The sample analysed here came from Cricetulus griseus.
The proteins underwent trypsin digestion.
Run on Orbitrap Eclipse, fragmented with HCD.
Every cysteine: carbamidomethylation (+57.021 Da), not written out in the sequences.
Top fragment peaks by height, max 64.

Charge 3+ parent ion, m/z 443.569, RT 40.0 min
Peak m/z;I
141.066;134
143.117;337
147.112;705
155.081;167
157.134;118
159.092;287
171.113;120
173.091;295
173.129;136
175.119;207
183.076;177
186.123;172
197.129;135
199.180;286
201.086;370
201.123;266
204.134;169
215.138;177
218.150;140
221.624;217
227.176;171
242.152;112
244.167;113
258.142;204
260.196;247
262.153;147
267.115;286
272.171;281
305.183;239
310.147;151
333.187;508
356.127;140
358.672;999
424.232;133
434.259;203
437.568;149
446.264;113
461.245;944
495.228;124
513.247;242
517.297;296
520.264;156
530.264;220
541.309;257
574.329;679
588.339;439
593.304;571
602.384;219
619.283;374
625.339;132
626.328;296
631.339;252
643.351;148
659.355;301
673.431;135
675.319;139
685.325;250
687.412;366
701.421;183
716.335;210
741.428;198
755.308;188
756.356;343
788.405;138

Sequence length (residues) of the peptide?
Length: 12 residues.

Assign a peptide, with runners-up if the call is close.
SGKWESLVHTGK, 0.99

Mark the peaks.
147.112 = y1+, 159.092 = immonium W, 186.123 = y2-H2O+, 204.134 = y2+, 221.624 = y4++, 262.153 = y5-H2O++, 305.183 = y3+, 424.232 = y4-H2O+, 437.568 = prec-H2O+++, 520.264 = y9-NH3++, 541.309 = y5+, 675.319 = b6+, 741.428 = y7+, 788.405 = b7+

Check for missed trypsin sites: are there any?
1 missed, following K3.

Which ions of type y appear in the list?
y1, y2, y3, y4, y5 and y7.

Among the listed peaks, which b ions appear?
b6 and b7.

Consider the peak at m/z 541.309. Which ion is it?
The peak at m/z 541.309 comes from y5+, that is, the last 5 residues (VHTGK), charge 1+.